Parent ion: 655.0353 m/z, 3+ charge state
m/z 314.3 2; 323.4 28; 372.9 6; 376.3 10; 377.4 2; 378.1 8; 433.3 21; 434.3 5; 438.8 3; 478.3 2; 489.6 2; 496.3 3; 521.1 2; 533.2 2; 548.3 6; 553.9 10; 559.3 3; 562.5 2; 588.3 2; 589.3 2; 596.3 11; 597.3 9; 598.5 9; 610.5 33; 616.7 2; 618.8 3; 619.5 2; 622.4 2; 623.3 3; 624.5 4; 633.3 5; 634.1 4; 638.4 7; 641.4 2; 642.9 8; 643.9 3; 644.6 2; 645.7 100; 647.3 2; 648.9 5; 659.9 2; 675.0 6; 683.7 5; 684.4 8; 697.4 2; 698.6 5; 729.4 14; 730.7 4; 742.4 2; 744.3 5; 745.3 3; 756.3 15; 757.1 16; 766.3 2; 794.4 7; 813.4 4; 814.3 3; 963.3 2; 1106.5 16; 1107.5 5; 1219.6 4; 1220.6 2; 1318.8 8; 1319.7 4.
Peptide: [+229.1629]-SLEGIFDDIVPDGK[+229.1629]
Reliability: good
Modifications: a TMT 6/10/11-plex tag on the N-terminus and a TMT 6/10/11-plex tag on K14; Calculated mass: 1962.0716 Da; Share of listed intensity explained: 63%; Bond coverage: 9 of 13; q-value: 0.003; Source protein: Rho guanine nucleotide exchange factor TIAM1 (TIAM1, Q13009); Taxon: Homo sapiens; Order not shown by the fragments: S1-E3, G4-I5, F6-D7
Marked peaks:
323.4: y4++
372.9: y5++
376.3: y1
377.4: y1 iso1
433.3: y2
434.3: y2 iso1
496.3: b7++
548.3: y3
553.9: b8++
559.3: b3
610.5: b9++
645.7: y4
729.4: b5
757.1: b12-H2O++
794.4: b13++
1106.5: b8
1107.5: b8 iso1
1219.6: b9
1220.6: b9 iso1
1318.8: b10
1319.7: b10 iso1

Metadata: The sample derives from Homo sapiens. Experimental condition: material: cells (streptavidin-enriched proximity-labeled proteins); genotype: doxycycline-inducible AT1R-APEX overexpression; extract: biotin-streptavidin enrichment; method: TMT multiplexed labeling, Orbitrap. The peptides come from proteins digested with trypsin. For these spectra the fragmentation method was CID. The fragment scans are low resolution (about ±0.5 m/z).